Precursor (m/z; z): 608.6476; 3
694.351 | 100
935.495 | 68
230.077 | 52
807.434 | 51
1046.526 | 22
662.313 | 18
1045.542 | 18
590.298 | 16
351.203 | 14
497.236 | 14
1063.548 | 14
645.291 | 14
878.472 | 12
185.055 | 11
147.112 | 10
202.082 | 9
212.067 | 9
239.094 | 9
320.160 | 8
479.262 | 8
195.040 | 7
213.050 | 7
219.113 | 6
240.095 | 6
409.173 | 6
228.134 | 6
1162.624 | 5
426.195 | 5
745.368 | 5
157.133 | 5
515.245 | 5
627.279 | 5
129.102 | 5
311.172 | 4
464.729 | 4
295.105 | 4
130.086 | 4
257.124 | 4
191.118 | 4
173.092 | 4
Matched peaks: 147.112 is y1 +K, 351.203 is y3 +GF, 479.262 is y4 +Q, 694.351 is y6 +SQ, 807.434 is y7 +I, 878.472 is y8 +A, 935.495 is y9 +G, 1063.548 is y10 +Q, 1162.624 is y11 +V, 230.077 is b2 +DN, 515.245 is b5 +LTA, 662.313 is b6 +F, 129.102 is y1-18, 130.086 is y1-17, 590.298 is y5-17, 1045.542 is y10-18, 1046.526 is y10-17, 212.067 is b2-18, 213.050 is b2-17, 426.195 is b4-18, 497.236 is b5-18, 645.291 is b6-17, 202.082 is a2, 173.092 is internal-TA, 191.118 is internal-AF-28, 219.113 is internal-AF, 228.134 is internal-NL, 257.124 is internal-QQ, 320.160 is internal-TAF
Candidate: DNLTAFVQGAISQQGFK 55% / NDLTAFVQGAISQQGFK 40%
Different peptides fit this precursor.
Precursor neutral mass: 1822.921 Da

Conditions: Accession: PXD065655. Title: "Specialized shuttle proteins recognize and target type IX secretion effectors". Species sampled: Flavobacterium johnsoniae. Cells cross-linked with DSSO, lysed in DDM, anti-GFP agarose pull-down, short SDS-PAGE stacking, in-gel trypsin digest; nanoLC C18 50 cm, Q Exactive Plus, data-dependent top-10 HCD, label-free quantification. For digestion, trypsin was used. For these measurements the instrument was Q Exactive Plus. Note that fragments of known charge are reported as if singly charged.